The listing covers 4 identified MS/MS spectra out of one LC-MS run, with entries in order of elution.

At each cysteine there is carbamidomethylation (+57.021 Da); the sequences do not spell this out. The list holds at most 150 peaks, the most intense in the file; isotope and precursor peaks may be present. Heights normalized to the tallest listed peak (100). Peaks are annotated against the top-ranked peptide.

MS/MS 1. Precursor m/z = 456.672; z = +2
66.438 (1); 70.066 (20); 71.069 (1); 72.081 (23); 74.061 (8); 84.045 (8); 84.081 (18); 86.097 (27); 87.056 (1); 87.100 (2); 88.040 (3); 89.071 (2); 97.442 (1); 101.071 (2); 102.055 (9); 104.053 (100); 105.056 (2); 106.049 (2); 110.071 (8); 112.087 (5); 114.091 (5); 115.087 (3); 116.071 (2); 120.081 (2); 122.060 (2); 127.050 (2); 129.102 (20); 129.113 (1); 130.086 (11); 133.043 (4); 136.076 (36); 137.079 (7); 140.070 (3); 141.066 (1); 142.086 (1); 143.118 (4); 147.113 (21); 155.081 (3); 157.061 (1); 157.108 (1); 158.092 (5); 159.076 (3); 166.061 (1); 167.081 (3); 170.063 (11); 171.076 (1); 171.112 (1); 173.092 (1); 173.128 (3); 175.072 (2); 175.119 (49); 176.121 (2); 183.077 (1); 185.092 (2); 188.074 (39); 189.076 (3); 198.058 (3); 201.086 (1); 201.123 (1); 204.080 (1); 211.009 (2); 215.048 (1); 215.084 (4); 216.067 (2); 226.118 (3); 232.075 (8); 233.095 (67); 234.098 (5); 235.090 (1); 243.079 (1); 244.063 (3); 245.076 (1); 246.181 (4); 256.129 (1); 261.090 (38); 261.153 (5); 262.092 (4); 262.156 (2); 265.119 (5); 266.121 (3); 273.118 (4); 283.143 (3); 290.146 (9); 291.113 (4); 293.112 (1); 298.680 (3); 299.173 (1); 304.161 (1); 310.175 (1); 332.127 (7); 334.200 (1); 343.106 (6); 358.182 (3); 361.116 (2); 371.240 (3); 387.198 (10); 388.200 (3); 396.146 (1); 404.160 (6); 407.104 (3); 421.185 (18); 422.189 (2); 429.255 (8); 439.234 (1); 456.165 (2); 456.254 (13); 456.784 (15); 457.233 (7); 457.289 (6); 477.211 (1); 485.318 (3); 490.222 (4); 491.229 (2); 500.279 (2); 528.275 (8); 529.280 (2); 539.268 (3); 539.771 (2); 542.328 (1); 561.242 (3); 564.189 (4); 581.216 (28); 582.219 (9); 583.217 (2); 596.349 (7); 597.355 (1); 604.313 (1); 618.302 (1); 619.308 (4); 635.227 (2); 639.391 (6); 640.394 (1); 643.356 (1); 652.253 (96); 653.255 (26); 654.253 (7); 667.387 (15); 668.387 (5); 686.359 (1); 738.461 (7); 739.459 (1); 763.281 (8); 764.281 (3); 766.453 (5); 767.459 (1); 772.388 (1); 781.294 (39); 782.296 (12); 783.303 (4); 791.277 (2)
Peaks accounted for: 175.119 (y1) | 290.146 (y2) | 421.185 (y3) | 581.216 (y4) | 291.113 (y4 2+) | 652.253 (y5) | 781.294 (y6) | 261.090 (b2) | 332.127 (b3) | 157.108 (y1-H2O) | 158.092 (y1-NH3) | 273.118 (y2-NH3) | 404.160 (y3-NH3) | 564.189 (y4-NH3) | 635.227 (y5-NH3) | 763.281 (y6-H2O) | 243.079 (b2-H2O) | 233.095 (a2) | 173.092 (int. EA-CO) | 183.077 (int. EA-H2O) | 201.086 (int. EA) | 204.080 (int. AC-CO) | 232.075 (int. AC) | 343.106 (int. EAC-H2O) | 361.116 (int. EAC) | 407.104 (int. CMD) | 84.045 (Imm-E-H2O) | 88.040 (Imm-D) | 102.055 (Imm-E) | 104.053 (Imm-M) | 112.087 (Imm-R-NH3) | 129.113 (Imm-R) | 133.043 (Imm-C(cam)) | 105.056 (Imm-M M+1) | 176.121 (y1 M+1) | 234.098 (a2 M+1) | 262.092 (b2 M+1) | 422.189 (y3 M+1) | 582.219 (y4 M+1) | 583.217 (y4 M+2) | 653.255 (y5 M+1) | 654.253 (y5 M+2) | 764.281 (y6-H2O M+1) | 782.296 (y6 M+1) | 783.303 (y6 M+2)
Candidates, best first:
1) MEACMDR - 99%
Chemical formula: C33H57N11O13S3 | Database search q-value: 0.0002

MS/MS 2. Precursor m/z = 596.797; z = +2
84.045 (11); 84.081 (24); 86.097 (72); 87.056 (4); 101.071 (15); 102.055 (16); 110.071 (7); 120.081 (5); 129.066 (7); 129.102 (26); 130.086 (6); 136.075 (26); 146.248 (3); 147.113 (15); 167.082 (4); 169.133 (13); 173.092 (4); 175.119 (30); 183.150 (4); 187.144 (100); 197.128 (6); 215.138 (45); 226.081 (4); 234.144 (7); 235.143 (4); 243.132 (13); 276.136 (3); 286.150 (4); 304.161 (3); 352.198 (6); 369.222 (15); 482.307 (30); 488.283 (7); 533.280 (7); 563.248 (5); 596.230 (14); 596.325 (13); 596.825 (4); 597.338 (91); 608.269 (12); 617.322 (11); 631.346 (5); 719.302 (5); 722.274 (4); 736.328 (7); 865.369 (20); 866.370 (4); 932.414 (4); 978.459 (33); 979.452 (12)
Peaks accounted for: 147.113 (y1) | 234.144 (y2) | 608.269 (y5) | 736.328 (y6) | 865.369 (y7) | 978.459 (y8) | 215.138 (b2) | 129.102 (y1-H2O) | 130.086 (y1-NH3) | 719.302 (y6-NH3) | 197.128 (b2-H2O) | 187.144 (a2) | 243.132 (int. LE) | 84.045 (Imm-E-H2O) | 84.081 (Imm-K-NH3) | 86.097 (Imm-L/I) | 87.056 (Imm-N) | 101.071 (Imm-Q) | 102.055 (Imm-E) | 866.370 (y7 M+1)
Candidates, best first:
1) TLLEQNMESK - 99%
Chemical formula: C49H85N13O19S | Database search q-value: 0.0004

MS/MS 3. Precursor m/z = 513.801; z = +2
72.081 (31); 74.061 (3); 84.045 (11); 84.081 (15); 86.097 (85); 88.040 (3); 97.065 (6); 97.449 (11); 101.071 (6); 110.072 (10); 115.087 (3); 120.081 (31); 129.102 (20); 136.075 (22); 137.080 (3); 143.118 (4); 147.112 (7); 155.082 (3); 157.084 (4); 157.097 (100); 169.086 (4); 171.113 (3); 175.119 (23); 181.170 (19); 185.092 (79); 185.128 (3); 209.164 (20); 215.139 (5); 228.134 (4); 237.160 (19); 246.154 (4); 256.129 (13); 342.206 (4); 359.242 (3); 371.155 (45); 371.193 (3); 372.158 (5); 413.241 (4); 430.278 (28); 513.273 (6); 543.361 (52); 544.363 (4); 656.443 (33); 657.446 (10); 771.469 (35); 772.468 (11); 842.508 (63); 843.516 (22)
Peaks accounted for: 175.119 (y1) | 246.154 (y2) | 771.469 (y7) | 842.508 (y8) | 185.092 (b2) | 256.129 (b3) | 342.206 (y6-NH3 2+) | 413.241 (y8-NH3 2+) | 157.097 (a2) | 228.134 (a3) | 772.468 (y7 M+1) | 843.516 (y8 M+1)
Candidates, best first:
1) SPAARRAAAR - 90%
Chemical formula: C41H75N19O12 | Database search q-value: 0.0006

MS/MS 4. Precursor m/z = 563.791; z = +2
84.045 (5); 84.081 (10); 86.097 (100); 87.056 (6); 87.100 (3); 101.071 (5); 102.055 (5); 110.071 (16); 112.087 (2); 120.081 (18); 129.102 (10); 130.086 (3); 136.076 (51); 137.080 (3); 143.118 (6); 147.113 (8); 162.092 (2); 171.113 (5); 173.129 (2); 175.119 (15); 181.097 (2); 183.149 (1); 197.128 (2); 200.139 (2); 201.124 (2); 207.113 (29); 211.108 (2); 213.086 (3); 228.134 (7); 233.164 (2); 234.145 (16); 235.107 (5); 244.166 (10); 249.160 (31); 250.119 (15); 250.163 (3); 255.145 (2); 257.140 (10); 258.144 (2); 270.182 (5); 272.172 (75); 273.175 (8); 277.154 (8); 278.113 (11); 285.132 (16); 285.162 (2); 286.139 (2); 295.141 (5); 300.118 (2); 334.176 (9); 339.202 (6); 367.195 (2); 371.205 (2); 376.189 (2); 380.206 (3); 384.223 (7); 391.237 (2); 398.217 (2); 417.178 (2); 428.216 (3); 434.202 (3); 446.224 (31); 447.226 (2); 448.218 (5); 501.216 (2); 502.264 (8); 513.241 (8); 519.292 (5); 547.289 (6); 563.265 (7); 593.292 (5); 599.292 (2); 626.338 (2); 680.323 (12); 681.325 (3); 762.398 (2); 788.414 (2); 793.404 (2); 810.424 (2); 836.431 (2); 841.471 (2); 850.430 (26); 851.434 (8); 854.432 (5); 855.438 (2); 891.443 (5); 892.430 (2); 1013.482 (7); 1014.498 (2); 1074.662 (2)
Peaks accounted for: 147.113 (y1) | 234.145 (y2) | 446.224 (y4) | 593.292 (y5) | 680.323 (y6) | 793.404 (y7) | 850.430 (y8) | 277.154 (b2) | 334.176 (b3) | 129.102 (y1-H2O) | 130.086 (y1-NH3) | 428.216 (y4-H2O) | 249.160 (a2) | 143.118 (int. GI-CO) | 171.113 (int. GI) | 173.129 (int. IS-CO) | 201.124 (int. IS) | 207.113 (int. SF-CO) | 213.086 (int. PD) | 235.107 (int. SF) | 258.144 (int. GIS) | 300.118 (int. PDS) | 84.081 (Imm-K-NH3) | 86.097 (Imm-L/I) | 120.081 (Imm-F) | 136.076 (Imm-Y) | 87.100 (Imm-L/I M+1) | 137.080 (Imm-Y M+1) | 250.163 (a2 M+1) | 447.226 (y4 M+1) | 681.325 (y6 M+1) | 851.434 (y8 M+1)
Candidates, best first:
1) IYGISFPDSK - 99%
Chemical formula: C53H79N11O16 | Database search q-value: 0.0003

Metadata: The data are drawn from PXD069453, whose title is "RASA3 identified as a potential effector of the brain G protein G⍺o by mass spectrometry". Sample organism: Mus musculus. The sample: material: whole brain lysate immunoprecipitate; treatment: anti-Gαo IP, GDP; dose: 100 µM nucleotide; extract: gel plug in-gel tryptic digest. Proteins were cut into peptides with trypsin. Analysis was carried out on Q Exactive Plus.